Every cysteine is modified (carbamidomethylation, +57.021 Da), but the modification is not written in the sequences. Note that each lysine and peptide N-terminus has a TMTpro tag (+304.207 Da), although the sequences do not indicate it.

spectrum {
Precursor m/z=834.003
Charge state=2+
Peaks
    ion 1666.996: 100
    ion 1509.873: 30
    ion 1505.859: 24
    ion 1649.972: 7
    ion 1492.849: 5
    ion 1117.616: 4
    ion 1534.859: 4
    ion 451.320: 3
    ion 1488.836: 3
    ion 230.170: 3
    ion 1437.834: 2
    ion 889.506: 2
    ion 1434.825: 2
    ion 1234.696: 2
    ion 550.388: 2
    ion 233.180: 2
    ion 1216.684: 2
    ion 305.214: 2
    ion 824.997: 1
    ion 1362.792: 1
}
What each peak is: y1+ +K at 451.320; y2+ +V at 550.388; b5+ at 889.506; b7+ +VE at 1117.616; b8+ +V at 1216.684; precursor-H2O++ at 824.997; precursor+ at 1666.996; intact tag at 305.214
Assignment: IREGEVEVK, 0.90
PTMs: only the fixed ones
Formula: C61[13C]14H129N15[15N]4O22
Calculated monoisotopic mass: 1665.9911 Da
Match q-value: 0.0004
Protein match: Caveolae-associated protein 1 (CAVIN1, A0A9F2QXB4)
Location: 315-323
Organism: Python bivittatus
Neutral mass: 1665.991 Da
Order taken from the database: I1-E5, V6-E7

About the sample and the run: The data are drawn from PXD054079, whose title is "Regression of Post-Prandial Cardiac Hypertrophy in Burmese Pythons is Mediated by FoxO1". Organism of origin: Python bivittatus. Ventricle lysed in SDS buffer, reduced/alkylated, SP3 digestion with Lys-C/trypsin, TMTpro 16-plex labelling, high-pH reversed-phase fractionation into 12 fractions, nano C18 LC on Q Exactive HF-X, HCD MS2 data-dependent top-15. The digestion used trypsin. MS used: Q Exactive HF-X. Fragment peaks have been charge-reduced to 1+ wherever their charge could be determined.